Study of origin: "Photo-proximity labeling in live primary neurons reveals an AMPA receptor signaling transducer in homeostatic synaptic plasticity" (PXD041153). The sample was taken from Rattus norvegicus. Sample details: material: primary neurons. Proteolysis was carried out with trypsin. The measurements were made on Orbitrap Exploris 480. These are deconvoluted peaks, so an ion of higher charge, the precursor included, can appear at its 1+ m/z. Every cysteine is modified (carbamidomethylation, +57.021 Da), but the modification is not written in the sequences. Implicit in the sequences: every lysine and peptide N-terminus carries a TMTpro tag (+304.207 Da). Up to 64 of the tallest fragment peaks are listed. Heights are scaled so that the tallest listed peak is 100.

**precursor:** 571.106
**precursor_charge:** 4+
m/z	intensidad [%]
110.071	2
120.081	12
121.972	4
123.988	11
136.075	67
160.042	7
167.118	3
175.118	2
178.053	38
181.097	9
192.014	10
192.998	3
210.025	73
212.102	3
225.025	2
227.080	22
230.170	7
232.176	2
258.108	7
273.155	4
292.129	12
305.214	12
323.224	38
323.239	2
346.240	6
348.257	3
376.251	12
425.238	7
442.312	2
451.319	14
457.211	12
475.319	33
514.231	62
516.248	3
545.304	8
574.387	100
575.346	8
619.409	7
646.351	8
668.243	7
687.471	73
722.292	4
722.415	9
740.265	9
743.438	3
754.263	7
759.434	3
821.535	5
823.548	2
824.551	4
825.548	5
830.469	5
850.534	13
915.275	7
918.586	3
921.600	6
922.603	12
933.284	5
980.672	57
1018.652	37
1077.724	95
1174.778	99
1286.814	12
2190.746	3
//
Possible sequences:
1) AVVIYQEPPPKK | 99%
Modified residues: only the fixed ones
Theoretical neutral mass: 2280.4027 Da
Intensity explained: 53%
Backbone bonds with an ion: 10 of 11
From protein: Long-chain-fatty-acid--CoA ligase ACSBG1 (Acsbg1, Q924N5)
Position in protein: 228-239
Species: Rattus norvegicus
Stretches of unproven order: Q6-E7
Fragment assignments: y1 at 451.319, y2++ at 442.312, y3 at 980.672, y4 at 1077.724, y5 at 1174.778, b1 at 376.251, b2 at 475.319, b3 at 574.387, b4 at 687.471, b5 at 850.534, a1 at 348.257, int QE at 258.108, int YQ at 292.129, immonium Y at 136.075, intact tag at 305.214